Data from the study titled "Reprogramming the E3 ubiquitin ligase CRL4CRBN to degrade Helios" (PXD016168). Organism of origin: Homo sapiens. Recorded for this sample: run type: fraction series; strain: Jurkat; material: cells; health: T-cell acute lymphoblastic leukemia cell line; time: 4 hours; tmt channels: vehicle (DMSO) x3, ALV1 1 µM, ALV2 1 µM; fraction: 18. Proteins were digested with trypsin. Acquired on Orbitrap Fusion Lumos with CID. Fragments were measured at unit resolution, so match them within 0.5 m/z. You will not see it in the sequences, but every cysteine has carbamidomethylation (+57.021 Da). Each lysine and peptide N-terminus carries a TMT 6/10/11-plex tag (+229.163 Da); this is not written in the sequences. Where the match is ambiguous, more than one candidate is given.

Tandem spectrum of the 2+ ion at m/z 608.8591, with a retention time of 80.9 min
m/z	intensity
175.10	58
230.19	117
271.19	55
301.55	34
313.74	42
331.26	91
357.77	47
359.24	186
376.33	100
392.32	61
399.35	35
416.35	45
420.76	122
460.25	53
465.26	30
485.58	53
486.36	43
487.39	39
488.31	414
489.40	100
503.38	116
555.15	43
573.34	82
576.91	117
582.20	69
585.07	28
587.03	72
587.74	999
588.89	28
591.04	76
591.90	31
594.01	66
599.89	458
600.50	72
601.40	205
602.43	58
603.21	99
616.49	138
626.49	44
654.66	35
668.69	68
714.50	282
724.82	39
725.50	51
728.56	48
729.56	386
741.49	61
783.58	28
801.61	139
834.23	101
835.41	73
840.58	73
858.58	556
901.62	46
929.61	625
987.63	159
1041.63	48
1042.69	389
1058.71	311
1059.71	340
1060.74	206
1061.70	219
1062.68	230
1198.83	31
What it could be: {"EELLSQIR": "65%", "EEILSGALR": "20%"}
Neutral mass: 1215.704 Da
Labelled peaks under the best match:
- 175.10: y1
- 416.35: y3
- 503.38: y4
- 616.49: y5
- 729.56: y6
- 858.58: y7
- 359.24: b1
- 488.31: b2
- 601.40: b3
- 714.50: b4
- 801.61: b5
- 929.61: b6
- 1042.69: b7
- 271.19: y2-NH3
- 399.35: y3-NH3
- 840.58: y7-H2O
- 783.58: b5-H2O
- 331.26: a1
- 460.25: a2
- 573.34: a3
- 901.62: a6
- 599.89: precursor-H2O²⁺
- 489.40: b2+i
- 602.43: b3+i